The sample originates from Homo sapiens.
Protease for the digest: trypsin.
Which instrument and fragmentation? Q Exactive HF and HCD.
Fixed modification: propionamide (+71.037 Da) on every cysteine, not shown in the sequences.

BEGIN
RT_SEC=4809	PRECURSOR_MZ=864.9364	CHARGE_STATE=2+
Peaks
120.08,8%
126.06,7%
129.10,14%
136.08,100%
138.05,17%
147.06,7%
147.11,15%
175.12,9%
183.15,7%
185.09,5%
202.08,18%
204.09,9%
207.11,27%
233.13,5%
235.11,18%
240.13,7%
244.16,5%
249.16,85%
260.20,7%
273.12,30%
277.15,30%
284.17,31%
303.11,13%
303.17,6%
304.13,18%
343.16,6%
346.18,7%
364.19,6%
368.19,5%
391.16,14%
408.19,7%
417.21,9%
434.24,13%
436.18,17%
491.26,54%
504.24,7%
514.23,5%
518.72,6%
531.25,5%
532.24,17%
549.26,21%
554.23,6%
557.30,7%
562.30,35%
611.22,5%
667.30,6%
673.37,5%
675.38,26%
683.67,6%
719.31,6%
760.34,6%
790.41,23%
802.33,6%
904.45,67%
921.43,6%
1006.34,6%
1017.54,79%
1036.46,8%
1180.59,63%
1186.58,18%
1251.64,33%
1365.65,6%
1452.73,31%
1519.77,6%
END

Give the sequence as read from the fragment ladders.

The precursor has m/z 864.9364 and charge 2+, which gives a neutral mass of 1727.858 Da.

We read the y series from the C-terminus, starting from water plus a proton (19.018):
y1 147.11: +128.09 = K
y2 260.20: +113.09 = L/I
y3 434.24: +174.04 = C(+71.04)
y4 491.26: +57.02 = G
y5 562.30: +71.04 = A
y6 675.38: +113.08 = L/I
y7 790.41: +115.03 = D
y8 904.45: +114.04 = N
y9 1017.54: +113.09 = L/I
y10 1180.59: +163.05 = Y
y11 1251.64: +71.05 = A
y13 1452.73: +201.09 = possibly N + S
From the end of the y ladder to the whole peptide (MH+): 276.14 = possibly L/I + Y

b fragments, read from the N-terminus, starting with one proton (1.007):
b2 277.15: +276.14 = possibly L/I + Y
b3 364.19: +87.04 = S
b5 549.26: +185.07 = possibly A + N, or G + Q

Joining the ladders at b 364.19 and y 1251.64: 114.04 = N

Combined: [276.14 Da]SNAYLNDLAGCLK. These steps give only the mass of each gap. L stands for leucine or isoleucine, which have the same mass.

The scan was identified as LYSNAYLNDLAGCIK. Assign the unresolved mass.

Gap 276.14 -> LY (276.147)
The peptide's calculated mass is 1727.855 Da.

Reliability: 99%
Fragment annotation:
imm Y 136.08
a2 249.16
y9 1017.54
y8 904.45
y10 1180.59
y4 491.26
y5 562.30
y11 1251.64
y13 1452.73
b2 277.15
int. SNA 273.12
int. AY-CO 207.11
y6 675.38
y7 790.41
b5 549.26
int. AY 235.11
int. SN 202.08
b5-NH3 532.24
int. YSNA 436.18
y1 147.11
y1-H2O 129.10
int. AGC 303.11
y3 434.24
y3-NH3 417.21
b9-H2O 1036.46
y2 260.20
b3-H2O 346.18
b8-H2O 921.43
int. LND 343.16
b3 364.19
b5-H2O 531.25